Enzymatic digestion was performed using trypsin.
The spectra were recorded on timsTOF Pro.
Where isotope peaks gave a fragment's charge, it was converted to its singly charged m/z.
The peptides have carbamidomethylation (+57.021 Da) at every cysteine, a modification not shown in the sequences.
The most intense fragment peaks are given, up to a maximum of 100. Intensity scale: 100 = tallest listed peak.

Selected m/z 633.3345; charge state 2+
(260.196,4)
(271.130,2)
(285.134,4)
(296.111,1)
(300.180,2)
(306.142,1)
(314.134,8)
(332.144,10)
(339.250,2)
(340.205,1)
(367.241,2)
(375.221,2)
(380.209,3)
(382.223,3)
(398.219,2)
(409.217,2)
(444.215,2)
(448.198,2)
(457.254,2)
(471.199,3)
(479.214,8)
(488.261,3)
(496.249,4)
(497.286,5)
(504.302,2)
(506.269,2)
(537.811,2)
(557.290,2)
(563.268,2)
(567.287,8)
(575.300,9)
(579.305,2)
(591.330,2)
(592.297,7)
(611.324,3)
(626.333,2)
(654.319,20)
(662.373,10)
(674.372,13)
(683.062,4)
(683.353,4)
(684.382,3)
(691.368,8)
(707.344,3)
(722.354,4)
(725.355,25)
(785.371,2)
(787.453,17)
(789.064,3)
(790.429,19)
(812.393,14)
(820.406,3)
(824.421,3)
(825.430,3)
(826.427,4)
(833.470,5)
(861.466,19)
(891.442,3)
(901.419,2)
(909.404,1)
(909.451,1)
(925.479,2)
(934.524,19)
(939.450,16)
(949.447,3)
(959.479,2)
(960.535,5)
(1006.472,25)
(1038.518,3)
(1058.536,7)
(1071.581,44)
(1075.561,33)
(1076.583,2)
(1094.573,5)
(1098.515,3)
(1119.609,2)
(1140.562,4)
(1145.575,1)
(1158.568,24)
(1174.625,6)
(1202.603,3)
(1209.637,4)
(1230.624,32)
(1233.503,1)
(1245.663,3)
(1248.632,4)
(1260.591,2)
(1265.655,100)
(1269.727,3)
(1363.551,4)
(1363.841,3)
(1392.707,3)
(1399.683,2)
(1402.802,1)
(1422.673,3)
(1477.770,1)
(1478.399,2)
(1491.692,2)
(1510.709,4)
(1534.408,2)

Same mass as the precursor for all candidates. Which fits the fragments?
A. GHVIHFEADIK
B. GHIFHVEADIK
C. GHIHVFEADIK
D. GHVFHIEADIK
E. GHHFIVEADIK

E
Matched b and y ions: 8 for A, 10 for B, 8 for C, 9 for D and 14 for E.

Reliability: 99%
Assignments:
260.196	y2
375.221	y3
575.300	y5
674.372	y6
787.453	y7
934.524	y8
1071.581	y9
332.144	b3
479.214	b4
592.297	b5
691.368	b6
820.406	b7
891.442	b8
1006.472	b9
557.290	y5-H2O
314.134	b3-H2O
1265.655	precursor
398.219	internal HFI
497.286	internal HFIV